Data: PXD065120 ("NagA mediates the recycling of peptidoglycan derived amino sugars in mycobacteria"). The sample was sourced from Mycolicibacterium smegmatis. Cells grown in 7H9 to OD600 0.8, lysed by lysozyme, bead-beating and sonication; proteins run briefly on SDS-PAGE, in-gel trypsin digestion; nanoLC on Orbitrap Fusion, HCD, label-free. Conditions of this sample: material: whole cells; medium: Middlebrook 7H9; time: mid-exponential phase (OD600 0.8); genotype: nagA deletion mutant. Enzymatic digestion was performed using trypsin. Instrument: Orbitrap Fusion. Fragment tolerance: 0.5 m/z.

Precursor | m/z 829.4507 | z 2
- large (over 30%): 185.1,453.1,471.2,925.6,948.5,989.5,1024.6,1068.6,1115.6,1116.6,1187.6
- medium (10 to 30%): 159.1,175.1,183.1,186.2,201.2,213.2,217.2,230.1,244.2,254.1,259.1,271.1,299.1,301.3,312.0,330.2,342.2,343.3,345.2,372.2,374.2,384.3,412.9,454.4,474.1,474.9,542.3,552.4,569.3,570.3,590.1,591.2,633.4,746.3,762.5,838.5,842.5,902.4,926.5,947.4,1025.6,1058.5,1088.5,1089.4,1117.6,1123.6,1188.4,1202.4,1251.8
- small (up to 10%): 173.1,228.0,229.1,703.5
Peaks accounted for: 173.1: a2+, 175.1: y1+, 183.1: b2-H2O+, 201.2: b2+, 244.2: a3+, 254.1: b3-H2O+, 343.3: b4+, 372.2: y3-NH3+ or a5+, 471.2: b6+, 542.3: a7+, 552.4: b7-H2O+, 570.3: b7+, 633.4: y5+, 746.3: y6+, 902.4: y8+, 989.5: y9+, 1088.5: y10+, 1187.6: y11+, 1188.4: y11+ isotope
Best candidate: VTAAGAVVSGVIPM(ox)VDR, probability 99%
Mods: oxidation on M14
Molecular formula: C71H124N20O23S
Calculated monoisotopic mass: 1656.8869 Da
Share of listed intensity explained: 28%
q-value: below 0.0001
Neutral mass: 1656.887 Da
Order not fixed by the main ion series: V1-T2, G5-A6, G10-V11, P13-D16